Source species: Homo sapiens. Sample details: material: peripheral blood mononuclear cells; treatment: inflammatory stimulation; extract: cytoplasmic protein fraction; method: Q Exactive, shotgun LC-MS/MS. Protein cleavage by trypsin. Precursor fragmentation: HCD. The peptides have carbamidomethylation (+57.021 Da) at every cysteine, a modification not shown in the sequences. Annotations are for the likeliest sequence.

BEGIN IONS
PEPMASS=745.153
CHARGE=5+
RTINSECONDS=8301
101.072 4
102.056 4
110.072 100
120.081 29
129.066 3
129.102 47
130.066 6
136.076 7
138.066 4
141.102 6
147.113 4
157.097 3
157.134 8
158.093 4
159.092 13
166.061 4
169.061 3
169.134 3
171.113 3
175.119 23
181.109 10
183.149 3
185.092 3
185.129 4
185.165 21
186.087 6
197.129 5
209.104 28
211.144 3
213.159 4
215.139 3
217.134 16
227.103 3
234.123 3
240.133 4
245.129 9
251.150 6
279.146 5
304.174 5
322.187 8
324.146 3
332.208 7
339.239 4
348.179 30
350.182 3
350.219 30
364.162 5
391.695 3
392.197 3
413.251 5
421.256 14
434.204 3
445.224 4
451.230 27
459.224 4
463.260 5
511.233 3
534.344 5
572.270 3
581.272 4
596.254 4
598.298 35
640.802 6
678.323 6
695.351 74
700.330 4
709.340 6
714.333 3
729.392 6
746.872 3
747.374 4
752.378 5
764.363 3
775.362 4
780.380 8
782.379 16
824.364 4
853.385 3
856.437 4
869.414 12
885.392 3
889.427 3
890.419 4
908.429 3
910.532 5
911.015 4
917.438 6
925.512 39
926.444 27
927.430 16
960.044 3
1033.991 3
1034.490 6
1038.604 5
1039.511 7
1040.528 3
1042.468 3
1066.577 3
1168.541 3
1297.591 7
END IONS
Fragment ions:
101.072: immonium Q
102.056: immonium E
110.072: immonium H
120.081: immonium F
157.097: SP-CO internal
157.134: AL-CO internal
158.093: y1-NH3
159.092: immonium W
171.113: LG internal
175.119: y1
181.109: HA-CO internal
185.092: SP internal
185.129: AL internal
185.165: a2
186.087: GQ internal
209.104: HA internal
213.159: b2
217.134: PF-CO internal
227.103: PE internal
245.129: PF internal
251.150: IH internal
322.187: IHA internal
324.146: WH internal
332.208: b3-H2O
348.179: y5++
350.219: b3
364.162: HPE internal
391.695: y6++
392.197: PFF internal
421.256: b4
434.204: y3-NH3
451.230: y3
534.344: b5
581.272: y4-NH3
598.298: y4
640.802: y11-NH3++
678.323: y5-NH3
695.351: y5
746.872: b13++
747.374: b13++ isotope
764.363: y6-H2O
782.379: y6
853.385: y14-NH3++
869.414: y7
908.429: y8-H2O
926.444: y8
1039.511: y9
1168.541: y10
1297.591: y11
Interpretation: VIHALGQSWHPEHFVCTHCKEEIGSSPFFER
Match probability: 99%
Mods: only the fixed ones
Calculated monoisotopic mass: 3720.7354 Da
Intensity explained: 68%
Backbone bonds with an ion: 15 of 30
Protein match: Leupaxin (LPXN, O60711)
Precursor neutral mass: 3720.729 Da